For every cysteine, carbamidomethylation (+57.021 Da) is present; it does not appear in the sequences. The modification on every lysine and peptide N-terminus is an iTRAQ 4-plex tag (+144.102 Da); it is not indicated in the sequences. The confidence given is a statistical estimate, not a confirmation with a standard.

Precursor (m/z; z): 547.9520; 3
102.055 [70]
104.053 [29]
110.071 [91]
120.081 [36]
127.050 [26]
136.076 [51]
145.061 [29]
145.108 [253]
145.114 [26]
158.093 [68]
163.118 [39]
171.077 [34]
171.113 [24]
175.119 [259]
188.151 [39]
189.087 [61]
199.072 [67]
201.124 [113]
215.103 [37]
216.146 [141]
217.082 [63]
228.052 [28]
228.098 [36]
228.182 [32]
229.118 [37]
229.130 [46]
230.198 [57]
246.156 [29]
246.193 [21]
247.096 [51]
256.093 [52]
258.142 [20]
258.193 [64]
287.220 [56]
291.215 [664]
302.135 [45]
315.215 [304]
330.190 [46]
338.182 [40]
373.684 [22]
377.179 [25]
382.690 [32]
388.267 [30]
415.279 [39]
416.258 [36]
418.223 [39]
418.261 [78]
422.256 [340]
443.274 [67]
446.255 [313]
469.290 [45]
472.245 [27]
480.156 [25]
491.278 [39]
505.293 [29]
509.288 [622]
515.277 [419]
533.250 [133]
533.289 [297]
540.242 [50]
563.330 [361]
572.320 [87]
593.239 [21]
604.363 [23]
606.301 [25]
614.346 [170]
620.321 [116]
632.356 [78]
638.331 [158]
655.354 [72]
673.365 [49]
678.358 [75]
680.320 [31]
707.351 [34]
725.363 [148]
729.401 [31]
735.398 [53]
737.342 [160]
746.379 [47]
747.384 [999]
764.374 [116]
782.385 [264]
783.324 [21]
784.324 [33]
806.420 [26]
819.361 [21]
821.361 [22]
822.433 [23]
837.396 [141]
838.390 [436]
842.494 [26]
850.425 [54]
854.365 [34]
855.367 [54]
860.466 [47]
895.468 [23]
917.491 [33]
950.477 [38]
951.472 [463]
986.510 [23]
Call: AVMSVDLGSESMK
Match confidence: 99%
Modified residues: only the fixed ones | Molecular formula: C63[13C]6H120N16[15N]2O23S2 | Theoretical neutral mass: 1640.8357 Da | Precursor mass error: -0.9 ppm | Intensity explained: 61% | Cleavages seen: 12 of 12 | Source protein: Hypoxia up-regulated protein 1 (Hyou1, Q9JKR6) | Residues: 34-46 | Organism: Mus musculus | Order not shown by the fragments: none
Ion assignments: imm. E = 102.055; imm. M = 104.053; int. GS-H2O = 127.050; int. GS = 145.061; tag ion = 145.108; int. LG = 171.113; a1 = 188.151; int. SE-CO = 189.087; int. SE-H2O = 199.072; int. DL-CO = 201.124; int. VD = 215.103; b1 = 216.146; int. SE = 217.082; int. DL = 229.118; a2 = 287.220; y1 = 291.215; int. SVD = 302.135; b2 = 315.215; y6-H2O²⁺ = 382.690; a3 = 418.261; y2 = 422.256; b3 = 446.255; y3-H2O = 491.278; a4 = 505.293; y3 = 509.288; b4-H2O = 515.277; b4 = 533.289; a5 = 604.363; b5-H2O = 614.346; y4-H2O = 620.321; b5 = 632.356; y4 = 638.331; y5-H2O = 707.351; y5 = 725.363; b6 = 747.384; y6-H2O = 764.374; y6 = 782.385; b7 = 860.466; y7 = 895.468; b8 = 917.491; b9-H2O = 986.510

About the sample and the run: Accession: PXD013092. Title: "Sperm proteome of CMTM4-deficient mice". Sample source (organism): Mus musculus. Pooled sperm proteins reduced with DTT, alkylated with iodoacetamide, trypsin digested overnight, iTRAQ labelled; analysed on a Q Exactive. Experimental condition: material: sperm; itraq mix: Cmtm4 knockout and wild type. The peptides result from digestion with trypsin. For these measurements the instrument was Q Exactive.